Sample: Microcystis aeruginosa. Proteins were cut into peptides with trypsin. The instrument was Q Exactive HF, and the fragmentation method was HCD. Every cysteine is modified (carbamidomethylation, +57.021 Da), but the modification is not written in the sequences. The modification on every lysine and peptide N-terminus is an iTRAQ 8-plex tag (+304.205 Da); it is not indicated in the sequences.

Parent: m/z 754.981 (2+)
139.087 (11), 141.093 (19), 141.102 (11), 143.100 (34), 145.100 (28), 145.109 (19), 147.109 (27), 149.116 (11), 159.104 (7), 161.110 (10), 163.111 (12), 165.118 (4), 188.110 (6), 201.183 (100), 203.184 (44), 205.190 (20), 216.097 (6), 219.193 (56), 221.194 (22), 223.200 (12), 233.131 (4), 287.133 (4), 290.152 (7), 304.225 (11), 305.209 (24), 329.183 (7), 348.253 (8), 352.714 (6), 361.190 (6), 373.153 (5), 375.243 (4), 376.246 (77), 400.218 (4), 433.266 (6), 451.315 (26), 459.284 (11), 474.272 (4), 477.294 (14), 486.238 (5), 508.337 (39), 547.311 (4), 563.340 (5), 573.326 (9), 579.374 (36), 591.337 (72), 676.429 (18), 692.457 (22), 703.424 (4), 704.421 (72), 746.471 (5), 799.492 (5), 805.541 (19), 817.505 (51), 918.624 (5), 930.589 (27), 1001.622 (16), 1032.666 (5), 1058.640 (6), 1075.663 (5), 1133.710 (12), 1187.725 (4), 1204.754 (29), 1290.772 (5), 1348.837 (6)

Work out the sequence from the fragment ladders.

Precursor record: m/z 754.981 | charge 2+ | neutral mass 1507.947 Da.

y series | from C-terminus | start H2O + H+ (19.018):
y1 451.315: +432.297 = K(+304.21)
y2 508.337: +57.022 = G
y3 579.374: +71.037 = A
y4 692.457: +113.083 = L/I
y5 805.541: +113.084 = L/I
y6 918.624: +113.083 = L/I
y7 1032.666: +114.042 = N
y8 1133.710: +101.044 = T
From the final y ion to the whole peptide (MH+): 375.24 = A with the terminal +304.21

b ions: N-terminus first, starting mass one proton (1.007):
b1 376.246: +375.239 = A with the terminal +304.21
b2 477.294: +101.048 = T
b3 591.337: +114.043 = N
b4 704.421: +113.084 = L/I
b5 817.505: +113.084 = L/I
b6 930.589: +113.084 = L/I
b7 1001.622: +71.033 = A
b8 1058.640: +57.018 = G
Between the last b ion and the whole peptide (MH+ - H2O): 432.30 = K(+304.21)

The spectrum matches ATNILLAGK, whose calculated mass is 1507.955 Da. Caveat: nothing in these steps tells L from I.

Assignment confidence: confident, 99%
Labelled peaks: 451.315: y1 | 508.337: y2 | 579.374: y3 | 692.457: y4 | 805.541: y5 | 918.624: y6 | 1032.666: y7 | 1133.710: y8 | 376.246: b1 | 477.294: b2 | 591.337: b3 | 704.421: b4 | 817.505: b5 | 930.589: b6 | 1001.622: b7 | 1058.640: b8 | 459.284: b2-H2O | 573.326: b3-H2O | 799.492: b5-H2O | 348.253: a1 | 563.340: a3 | 676.429: a4 | 746.471: precursor-NH3^2+ | 216.097: int. TN | 329.183: int. TNI | 305.209: tag ion